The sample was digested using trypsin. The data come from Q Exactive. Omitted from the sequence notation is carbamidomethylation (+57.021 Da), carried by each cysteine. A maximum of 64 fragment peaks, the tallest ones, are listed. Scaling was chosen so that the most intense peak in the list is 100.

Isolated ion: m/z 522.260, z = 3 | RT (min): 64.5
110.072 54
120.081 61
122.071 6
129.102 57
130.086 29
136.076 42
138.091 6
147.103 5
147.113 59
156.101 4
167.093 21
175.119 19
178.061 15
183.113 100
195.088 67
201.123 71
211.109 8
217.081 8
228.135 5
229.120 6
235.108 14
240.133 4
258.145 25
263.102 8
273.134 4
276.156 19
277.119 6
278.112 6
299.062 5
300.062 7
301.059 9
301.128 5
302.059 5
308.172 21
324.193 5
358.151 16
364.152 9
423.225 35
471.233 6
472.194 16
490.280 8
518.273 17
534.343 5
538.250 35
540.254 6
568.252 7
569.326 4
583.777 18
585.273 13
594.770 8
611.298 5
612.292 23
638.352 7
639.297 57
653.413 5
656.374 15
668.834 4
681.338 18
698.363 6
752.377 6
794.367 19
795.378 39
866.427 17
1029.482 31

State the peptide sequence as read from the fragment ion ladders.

Charge 3+ and m/z 522.260 put the neutral mass of the precursor at 1563.758 Da.

Stepping through the y ions from the C-terminus, beginning from water plus a proton (19.018):
y1 147.113: +128.095 = K
y2 276.156: +129.043 = E
y3 423.225: +147.069 = F
y4 538.250: +115.025 = D
y5 639.297: +101.047 = T
y6 752.377: +113.080 = L/I
y7 866.427: +114.050 = N
y8 1029.482: +163.055 = Y
Subtracting the last y ion from MH+: 535.28 = residues left unassigned

So far the sequence reads [535.28 Da]YNLTDFEK, with masses in place of the unread parts. Read L as L or I.

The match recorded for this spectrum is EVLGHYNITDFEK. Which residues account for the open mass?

EVLGH accounts for the 535.28 gap (calc. 535.275).
Calculated mass 1563.757 Da; observed 1563.758 Da.

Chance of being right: 0.99
Fragment annotation: 147.113 y1 | 276.156 y2 | 423.225 y3 | 538.250 y4 | 639.297 y5 | 752.377 y6 | 866.427 y7 | 1029.482 y8 | 583.777 y9++ | 612.292 y10++ | 668.834 y11++ | 229.120 b2 | 129.102 y1-H2O | 130.086 y1-NH3 | 258.145 y2-H2O | 211.109 b2-H2O | 324.193 b3-H2O | 518.273 b5-H2O | 681.338 b6-H2O | 795.378 b7-H2O | 201.123 a2 | 167.093 int(GH-CO) | 195.088 int(GH) | 217.081 int(TD) | 228.135 int(NI) | 235.108 int(DF-CO) | 263.102 int(DF) | 273.134 int(HY-CO) | 277.119 int(FE) | 278.112 int(YN) | 301.128 int(HY) | 308.172 int(LGH) | 358.151 int(GHY) | 364.152 int(TDF) | 471.233 int(LGHY) | 472.194 int(GHYN) | 110.072 imm H | 120.081 imm F | 136.076 imm Y